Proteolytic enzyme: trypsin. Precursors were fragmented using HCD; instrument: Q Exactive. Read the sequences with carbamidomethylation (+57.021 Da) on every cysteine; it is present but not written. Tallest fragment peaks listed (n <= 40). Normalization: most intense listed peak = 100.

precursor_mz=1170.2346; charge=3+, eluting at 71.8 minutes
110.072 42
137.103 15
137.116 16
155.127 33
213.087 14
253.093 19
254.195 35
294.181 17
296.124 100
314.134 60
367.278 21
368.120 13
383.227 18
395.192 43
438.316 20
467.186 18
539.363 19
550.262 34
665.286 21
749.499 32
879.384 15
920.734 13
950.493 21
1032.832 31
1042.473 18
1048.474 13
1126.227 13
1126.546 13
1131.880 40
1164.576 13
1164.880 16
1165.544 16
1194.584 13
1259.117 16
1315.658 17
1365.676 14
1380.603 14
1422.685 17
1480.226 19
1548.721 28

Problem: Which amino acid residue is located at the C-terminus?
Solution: K (lysine).

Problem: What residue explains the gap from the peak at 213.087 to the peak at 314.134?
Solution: For a gap of 101.047, the match is threonine (T), with residue mass 101.048.

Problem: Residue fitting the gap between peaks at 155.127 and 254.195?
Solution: Subtraction gives 99.068, which matches the residue mass of valine (V) (99.068).

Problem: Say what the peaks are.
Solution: 155.127 [y1]; 254.195 [y2]; 367.278 [y3]; 438.316 [y4]; 539.363 [y5]; 749.499 [y7]; 950.493 [y16^2]; 1194.584 [y20^2]; 1259.117 [y21^2]; 1315.658 [y22^2]; 1480.226 [y25^2]; 213.087 [b2]; 314.134 [b3]; 550.262 [b5]; 665.286 [b6]; 879.384 [b8]; 1380.603 [b23^2]; 137.116 [y1-H2O]; 296.124 [b3-H2O]; 395.192 [b4-H2O]; 253.093 [internal HD]; 368.120 [internal HDD]; 383.227 [internal APLT]; 467.186 [internal VHDD]; 110.072 [immonium H]

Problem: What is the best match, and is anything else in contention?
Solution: DPTVHDDVLELEMDELNR(+10)HECMAPLTALVK(+8) [99%]

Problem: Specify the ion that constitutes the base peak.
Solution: Ion: b3-H2O. m/z: 296.124. Corresponds to the first 3 residues (DPT), charge 1+ after loss of water.

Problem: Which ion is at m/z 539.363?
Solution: m/z 539.363 is y5: the last 5 residues (TALVK), charge 1+.

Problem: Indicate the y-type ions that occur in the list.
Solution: y1, y2, y3, y4, y5, y7, y16, y20, y21, y22 and y25.

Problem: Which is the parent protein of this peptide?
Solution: DNA-dependent protein kinase catalytic subunit (PRKDC, P78527), residues 2073 to 2102.